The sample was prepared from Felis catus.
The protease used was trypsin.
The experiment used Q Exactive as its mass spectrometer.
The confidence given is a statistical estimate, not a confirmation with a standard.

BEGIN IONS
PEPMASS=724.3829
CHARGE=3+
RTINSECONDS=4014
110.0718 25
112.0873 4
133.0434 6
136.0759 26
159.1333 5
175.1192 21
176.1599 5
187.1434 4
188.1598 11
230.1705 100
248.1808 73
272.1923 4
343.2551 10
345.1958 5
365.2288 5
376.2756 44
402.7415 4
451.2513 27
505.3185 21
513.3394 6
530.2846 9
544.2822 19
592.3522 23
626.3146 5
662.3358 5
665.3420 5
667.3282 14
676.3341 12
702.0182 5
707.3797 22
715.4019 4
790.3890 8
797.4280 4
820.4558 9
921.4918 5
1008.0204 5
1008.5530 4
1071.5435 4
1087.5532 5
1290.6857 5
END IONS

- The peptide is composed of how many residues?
  Its length is 15 residues.

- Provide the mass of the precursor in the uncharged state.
  2170.127 Da. Working: subtract the proton mass 1.00728 from the m/z, then multiply by 3.

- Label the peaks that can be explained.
  376.2756 y1, 505.3185 y2, 592.3522 y3, 707.3797 y4, 820.4558 y5, 921.4918 y6, 343.2551 b1, 365.2288 b4(2+), 451.2513 b6(2+), 1087.5532 b8, 544.2822 b8(2+), 676.3341 b10(2+), 790.3890 b12(2+), 667.3282 b10-H2O(2+), 112.0873 immonium R-NH3, 136.0759 immonium Y, 230.1705 intact tag

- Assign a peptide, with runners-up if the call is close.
  1) [TMT6plex]-LRTEGDGEYTLN[Deamidated]SEK[TMT6plex] (confidence 0.99)

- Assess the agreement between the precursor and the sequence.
  m/z (calc) = 724.3793; error = +5.0 ppm.

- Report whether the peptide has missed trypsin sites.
  1, C-terminal to R2.

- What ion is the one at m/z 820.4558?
  Identity of m/z 820.4558: y5 - the last 5 residues (LNSEK), charge 1+.